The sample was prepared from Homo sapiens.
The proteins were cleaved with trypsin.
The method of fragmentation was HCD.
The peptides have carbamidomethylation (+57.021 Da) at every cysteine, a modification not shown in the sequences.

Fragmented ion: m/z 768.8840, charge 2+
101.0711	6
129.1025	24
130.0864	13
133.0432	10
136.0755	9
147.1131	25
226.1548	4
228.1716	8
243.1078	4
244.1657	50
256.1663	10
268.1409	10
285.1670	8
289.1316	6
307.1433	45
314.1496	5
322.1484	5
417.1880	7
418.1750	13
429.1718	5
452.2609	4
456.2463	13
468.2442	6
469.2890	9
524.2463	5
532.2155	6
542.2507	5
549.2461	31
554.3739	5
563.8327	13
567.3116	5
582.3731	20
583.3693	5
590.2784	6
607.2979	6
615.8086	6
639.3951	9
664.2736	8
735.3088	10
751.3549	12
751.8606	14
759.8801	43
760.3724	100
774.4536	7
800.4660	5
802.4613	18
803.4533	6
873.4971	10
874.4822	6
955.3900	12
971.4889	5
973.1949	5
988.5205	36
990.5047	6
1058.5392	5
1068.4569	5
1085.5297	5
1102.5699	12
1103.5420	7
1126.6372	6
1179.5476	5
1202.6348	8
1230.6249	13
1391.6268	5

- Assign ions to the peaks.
  a1 101.0711; y1-H2O 129.1025; y1-NH3 130.0864; Imm-C(cam) 133.0432; Imm-Y 136.0755; y1 147.1131; internal NQ 243.1078; b2-NH3 268.1409; b2 285.1670; y2-H2O 289.1316; y2 307.1433; y3-NH3 418.1750; internal ADNQ 429.1718; b4-NH3 452.2609; b4 469.2890; y4-NH3 532.2155; y4 549.2461; b5 582.3731; b11-NH3(2+) 607.2979; b6 639.3951; y5 664.2736; y6 735.3088; p-H2O(2+) 759.8801; p-NH3(2+) 760.3724; b7 802.4613; b8 873.4971; y8 955.3900; b9-NH3 971.4889; b9 988.5205; b10-NH3 1085.5297; b10 1102.5699; a11 1202.6348; b11 1230.6249

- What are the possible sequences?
  QRALLGYADNQCK, 0.99